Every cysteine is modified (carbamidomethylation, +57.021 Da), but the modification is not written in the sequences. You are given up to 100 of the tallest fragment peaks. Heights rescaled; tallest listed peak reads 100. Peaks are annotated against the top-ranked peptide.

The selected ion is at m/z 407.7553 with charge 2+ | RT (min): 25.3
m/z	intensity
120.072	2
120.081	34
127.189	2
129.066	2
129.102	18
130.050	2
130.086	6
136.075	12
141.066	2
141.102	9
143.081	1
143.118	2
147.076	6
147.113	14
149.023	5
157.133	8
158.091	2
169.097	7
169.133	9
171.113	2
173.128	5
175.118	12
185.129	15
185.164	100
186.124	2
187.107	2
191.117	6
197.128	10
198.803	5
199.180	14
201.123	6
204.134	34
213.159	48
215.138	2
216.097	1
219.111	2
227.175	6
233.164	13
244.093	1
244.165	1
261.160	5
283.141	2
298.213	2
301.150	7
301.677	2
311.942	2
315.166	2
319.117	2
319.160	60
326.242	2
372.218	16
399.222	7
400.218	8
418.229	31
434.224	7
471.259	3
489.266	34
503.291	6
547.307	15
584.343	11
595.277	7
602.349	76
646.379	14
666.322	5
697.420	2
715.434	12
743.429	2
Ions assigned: {"y1 +K": 147.113, "y2 +G": 204.134, "y3 +N[+0.9840]": 319.160, "y4 +V": 418.229, "y5 +A": 489.266, "y6 +L": 602.349, "y6^2+": 301.677, "y7 +L": 715.434, "b2 +VL": 213.159, "b3 +L": 326.242, "y1-18": 129.102, "y1-17": 130.086, "y2-18": 186.124, "y2-17": 187.107, "y3-18": 301.150, "y4-18": 400.218, "a2": 185.164, "internal AV-28": 143.118, "internal LA-28": 157.133, "internal AV": 171.113, "internal LA": 185.129, "internal LL-28": 199.180, "internal LL": 227.175, "internal LLA": 298.213, "internal LAVN[+0.9840]": 399.222}
Top candidate: VLLAVN[+0.9840]GK
Probability: 99%
Modified residues: deamidation on N6 | Monoisotopic mass: 813.4960 Da | Precursor mass error: +0.1 ppm | Share of listed intensity explained: 66% | Backbone bonds with an ion: 7 of 7 | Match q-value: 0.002 | Protein: Membrane-associated progesterone receptor component 2 (Pgrmc2, A0A2B4RCS9) | Protein positions: 69-76 | Species: Stylophora pistillata | Residues whose order the peaks leave open: none

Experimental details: Proteolysis was carried out with trypsin. Frag. method: HCD.